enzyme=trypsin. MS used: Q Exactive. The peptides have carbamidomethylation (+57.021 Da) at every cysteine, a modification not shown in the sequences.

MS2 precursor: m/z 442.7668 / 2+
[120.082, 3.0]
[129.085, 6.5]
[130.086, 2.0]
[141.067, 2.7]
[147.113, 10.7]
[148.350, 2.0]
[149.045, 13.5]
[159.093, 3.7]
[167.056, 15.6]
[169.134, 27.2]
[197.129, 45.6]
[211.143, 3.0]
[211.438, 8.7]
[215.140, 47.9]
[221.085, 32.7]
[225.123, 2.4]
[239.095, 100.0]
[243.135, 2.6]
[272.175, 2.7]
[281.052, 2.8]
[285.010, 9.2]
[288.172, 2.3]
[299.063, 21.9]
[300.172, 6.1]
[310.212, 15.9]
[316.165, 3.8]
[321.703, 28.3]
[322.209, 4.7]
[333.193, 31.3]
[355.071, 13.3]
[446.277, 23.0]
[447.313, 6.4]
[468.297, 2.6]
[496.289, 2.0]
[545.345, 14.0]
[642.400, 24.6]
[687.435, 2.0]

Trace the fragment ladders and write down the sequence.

For precursor m/z 442.7668 and charge 2+: neutral mass 883.519 Da.

y series read C-terminus first; origin at water plus a proton (19.018):
y1 147.113: +128.095 = K
y2 333.193: +186.080 = W
y3 446.277: +113.084 = L/I
y4 545.345: +99.068 = V
y5 642.400: +97.055 = P
Mass difference, last y ion to MH+: 242.13 = a mass that would fit E + L/I, or K + N

Reading, N- to C-terminus: <242.13>PVLWK (unresolved stretches are given as masses). I and L are not distinguished.

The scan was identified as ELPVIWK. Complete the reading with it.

242.13 = EL (calculated 242.127)
Peptide mass: 883.517 Da (calculated).

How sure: 99%
Interpreted peaks: 130.086 [y1-NH3], 147.113 [y1], 159.093 [imm W], 215.140 [a2], 225.123 [b2-H2O], 243.135 [b2], 310.212 [int(LPV)], 316.165 [y2-NH3], 321.703 [y5 2+], 333.193 [y2], 446.277 [y3], 545.345 [y4], 642.400 [y5]